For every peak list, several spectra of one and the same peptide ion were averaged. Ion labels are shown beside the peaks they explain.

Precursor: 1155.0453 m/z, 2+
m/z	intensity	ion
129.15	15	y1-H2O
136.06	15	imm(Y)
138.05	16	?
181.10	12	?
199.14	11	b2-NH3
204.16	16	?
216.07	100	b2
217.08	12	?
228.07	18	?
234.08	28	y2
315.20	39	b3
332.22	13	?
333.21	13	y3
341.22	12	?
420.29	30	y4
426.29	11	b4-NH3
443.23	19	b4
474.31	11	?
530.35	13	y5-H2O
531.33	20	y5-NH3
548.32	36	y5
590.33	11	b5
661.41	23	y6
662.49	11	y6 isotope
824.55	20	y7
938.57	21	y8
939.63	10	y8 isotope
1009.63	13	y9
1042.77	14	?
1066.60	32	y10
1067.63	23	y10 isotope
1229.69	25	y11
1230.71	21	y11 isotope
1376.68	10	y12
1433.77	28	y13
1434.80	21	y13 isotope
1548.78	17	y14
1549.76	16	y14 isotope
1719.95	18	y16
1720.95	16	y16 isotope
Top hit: SQVQFGNN(+0.98)GFYGANYIQSVSK
Estimated confidence: 0.95
Other contenders: none
Modified residues: deamidation on N8 | Molecular formula: C103H149N27O34

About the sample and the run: The sample was taken from Zea mays. Spectra were acquired by HCD fragmentation. Fragment masses are of low resolution, good to about 0.5 m/z.